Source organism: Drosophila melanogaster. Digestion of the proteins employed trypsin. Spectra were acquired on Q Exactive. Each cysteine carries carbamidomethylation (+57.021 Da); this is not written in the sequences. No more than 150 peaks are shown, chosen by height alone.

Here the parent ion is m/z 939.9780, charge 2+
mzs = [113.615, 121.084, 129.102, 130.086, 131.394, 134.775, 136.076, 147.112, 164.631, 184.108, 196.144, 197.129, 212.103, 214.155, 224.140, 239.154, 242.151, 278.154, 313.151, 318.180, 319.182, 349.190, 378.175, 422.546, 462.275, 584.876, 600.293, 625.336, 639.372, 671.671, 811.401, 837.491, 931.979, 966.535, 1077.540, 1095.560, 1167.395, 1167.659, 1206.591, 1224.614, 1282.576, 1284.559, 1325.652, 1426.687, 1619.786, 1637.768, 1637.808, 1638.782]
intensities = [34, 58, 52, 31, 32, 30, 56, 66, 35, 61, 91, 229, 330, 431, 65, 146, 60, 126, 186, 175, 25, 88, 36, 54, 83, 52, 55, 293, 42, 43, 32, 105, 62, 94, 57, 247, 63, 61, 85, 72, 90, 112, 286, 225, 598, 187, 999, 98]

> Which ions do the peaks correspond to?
{"147.112": "y1 +K", "278.154": "y2 +M", "349.190": "y3 +A", "462.275": "y4 +L", "625.336": "y5 +Y", "837.491": "y7 +IV", "966.535": "y8 +E", "1095.560": "y9 +E", "1224.614": "y10 +E", "1325.652": "y11 +T", "1637.808": "y14 +PNT", "242.151": "b2 +QL", "129.102": "y1-H2O", "130.086": "y1-NH3", "1206.591": "y10-H2O", "1619.786": "y14-H2O", "224.140": "b2-H2O", "214.155": "a2", "184.108": "internal PN-CO", "212.103": "internal PN", "313.151": "internal PNT", "136.076": "Y immonium"}

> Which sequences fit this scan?
* QLPNTTEEEIVYLAMK | confident

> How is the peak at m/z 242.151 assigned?
The ion observed at m/z 242.151 is b2. It represents the first 2 residues (QL), charge 1+.

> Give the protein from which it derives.
Dynein axonemal heavy chain 2 (kl-2, Q5LJP0), residues 2013 to 2028; the same sequence is also encoded elsewhere (other genes: 1).

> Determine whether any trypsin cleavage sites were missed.
None present.

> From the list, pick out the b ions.
b2.